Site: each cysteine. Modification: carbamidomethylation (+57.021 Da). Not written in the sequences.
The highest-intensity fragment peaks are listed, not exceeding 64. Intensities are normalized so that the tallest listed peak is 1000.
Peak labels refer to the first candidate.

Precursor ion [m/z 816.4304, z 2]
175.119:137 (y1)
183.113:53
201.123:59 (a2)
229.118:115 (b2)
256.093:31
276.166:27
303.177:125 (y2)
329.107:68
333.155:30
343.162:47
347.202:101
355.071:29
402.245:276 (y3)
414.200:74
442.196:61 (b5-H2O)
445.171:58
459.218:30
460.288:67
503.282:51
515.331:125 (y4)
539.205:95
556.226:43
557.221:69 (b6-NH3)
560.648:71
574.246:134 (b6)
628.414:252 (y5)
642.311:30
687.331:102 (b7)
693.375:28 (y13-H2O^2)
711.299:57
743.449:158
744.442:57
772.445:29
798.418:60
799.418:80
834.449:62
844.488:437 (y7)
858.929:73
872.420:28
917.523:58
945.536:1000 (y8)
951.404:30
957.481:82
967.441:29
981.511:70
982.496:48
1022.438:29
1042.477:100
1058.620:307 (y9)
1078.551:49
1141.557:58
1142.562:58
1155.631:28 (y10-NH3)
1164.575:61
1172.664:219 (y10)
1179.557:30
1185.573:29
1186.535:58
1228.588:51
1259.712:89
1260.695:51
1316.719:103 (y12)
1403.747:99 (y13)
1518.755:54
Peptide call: IDSGSNLTTDLIVQR
P(correct): 99%
Close rivals: nothing close
Precursor mass error: -3.9 ppm
Matched intensity: 59%
Cleavages seen: 11 of 14
From protein: Ethanolamine-phosphate cytidylyltransferase (PCYT2, Q99447)
Protein positions: 334-348
Measured neutral mass: 1630.846 Da

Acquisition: Source species: Homo sapiens. Ion dissociation was performed by HCD.